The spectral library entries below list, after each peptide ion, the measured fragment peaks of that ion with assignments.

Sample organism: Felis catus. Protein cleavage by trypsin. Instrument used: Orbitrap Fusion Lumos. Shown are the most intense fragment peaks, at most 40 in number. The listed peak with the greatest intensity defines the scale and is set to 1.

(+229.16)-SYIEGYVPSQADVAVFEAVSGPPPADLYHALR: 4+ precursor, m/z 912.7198
MZ=120.080|INT=0.12 Imm-F
MZ=136.075|INT=0.49 Imm-Y
MZ=175.118|INT=0.07 y1
MZ=193.096|INT=0.05
MZ=230.169|INT=0.08 intact tag
MZ=277.117|INT=0.11 int(FE)
MZ=286.138|INT=0.06 int(ADV)
MZ=295.139|INT=0.08 int(PSQ-H2O)
MZ=313.149|INT=0.09 int(PSQ)
MZ=317.200|INT=0.08 b1
MZ=384.187|INT=0.06 int(PSQA)
MZ=447.221|INT=0.06 int(YVPS)
MZ=452.266|INT=0.05 a2
MZ=480.264|INT=0.18 b2
MZ=481.202|INT=0.06
MZ=496.297|INT=0.08 y4
MZ=499.213|INT=0.23 int(PSQAD)
MZ=528.283|INT=0.06 y9 2+
MZ=576.809|INT=0.16 y10 2+
MZ=593.348|INT=0.23 b3
MZ=598.280|INT=0.09 int(PSQADV)
MZ=625.336|INT=0.17 y11 2+
MZ=651.339|INT=0.06
MZ=669.318|INT=0.17
MZ=722.389|INT=0.24 b4
MZ=768.386|INT=0.13
MZ=772.443|INT=0.24 y6
MZ=779.410|INT=1.00 b5
MZ=847.448|INT=0.05
MZ=914.478|INT=0.42 a6
MZ=942.473|INT=0.85 b6
MZ=1013.545|INT=0.10 a7
MZ=1041.541|INT=0.53 b7
MZ=1055.559|INT=0.19 y9
MZ=1152.611|INT=0.33 y10
MZ=1249.662|INT=0.30 y11
MZ=1304.661|INT=0.09
MZ=1306.683|INT=0.17 y12
MZ=1393.716|INT=0.28 y13
MZ=1492.785|INT=0.05 y14
Probability: 99%

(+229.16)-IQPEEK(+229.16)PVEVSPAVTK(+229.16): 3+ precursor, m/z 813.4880
MZ=123.524|INT=0.11
MZ=167.081|INT=0.11
MZ=178.240|INT=0.23
MZ=188.648|INT=0.13
MZ=193.111|INT=0.14
MZ=195.650|INT=0.12
MZ=230.170|INT=1.00 intact tag
MZ=315.259|INT=0.18 a1
MZ=343.255|INT=0.38 b1
MZ=346.612|INT=0.14
MZ=365.194|INT=0.14
MZ=376.276|INT=0.29 y1
MZ=385.207|INT=0.15
MZ=393.236|INT=0.13
MZ=471.313|INT=0.39 b2
MZ=576.392|INT=0.17 y3
MZ=592.357|INT=0.18 b6 2+
MZ=618.050|INT=0.15
MZ=644.776|INT=0.14
MZ=690.421|INT=0.17 b8 2+
MZ=718.424|INT=0.28
MZ=719.433|INT=0.29
MZ=744.482|INT=0.63 y5
MZ=754.940|INT=0.53 b9 2+
MZ=781.450|INT=0.47
MZ=804.471|INT=0.29 b10 2+
MZ=806.999|INT=0.21 y11 2+
MZ=809.448|INT=0.19
MZ=816.786|INT=0.17
MZ=818.806|INT=0.17
MZ=831.511|INT=0.33 y6
MZ=847.988|INT=0.25 b11 2+
MZ=984.575|INT=0.49 y14 2+
MZ=1039.604|INT=0.20 y15-H2O 2+
MZ=1105.154|INT=0.19
MZ=1140.658|INT=0.19
MZ=1141.652|INT=0.31
MZ=1142.668|INT=0.37
MZ=1255.748|INT=0.30 y10
MZ=1297.719|INT=0.25
Probability: 99%

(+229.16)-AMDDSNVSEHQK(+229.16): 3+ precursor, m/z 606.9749
MZ=110.071|INT=0.52 Imm-H
MZ=175.119|INT=0.07
MZ=230.170|INT=0.50 intact tag
MZ=248.180|INT=0.08
MZ=249.097|INT=0.08
MZ=266.124|INT=0.08 int(HQ)
MZ=301.207|INT=0.11 b1
MZ=303.681|INT=0.08
MZ=321.200|INT=0.38 y3 2+
MZ=376.275|INT=0.84 y1
MZ=429.237|INT=0.12 y5 2+
MZ=432.247|INT=0.13 b2
MZ=434.220|INT=0.08
MZ=447.312|INT=0.16
MZ=480.311|INT=0.08
MZ=487.308|INT=0.16 y2-NH3
MZ=504.334|INT=0.90 y2
MZ=547.274|INT=0.22 b3
MZ=548.359|INT=0.08
MZ=575.335|INT=0.14
MZ=600.968|INT=0.11 prec-H2O 3+
MZ=601.303|INT=0.15 prec-NH3 3+
MZ=641.392|INT=0.42 y3
MZ=662.301|INT=0.54 b4
MZ=662.401|INT=0.09
MZ=722.324|INT=0.08 b11 2+
MZ=731.324|INT=0.15 b5-H2O
MZ=749.333|INT=0.28 b5
MZ=770.434|INT=0.15 y4
MZ=831.892|INT=0.11
MZ=835.382|INT=0.09 a6
MZ=857.466|INT=0.43 y5
MZ=863.375|INT=1.00 b6
MZ=934.446|INT=0.08 a7
MZ=962.443|INT=0.19 b7
MZ=1031.463|INT=0.09 b8-H2O
MZ=1032.467|INT=0.10 b8-H2O isotope
MZ=1049.471|INT=0.15 b8
MZ=1160.500|INT=0.08 b9-H2O
MZ=1178.517|INT=0.28 b9
Probability: 99%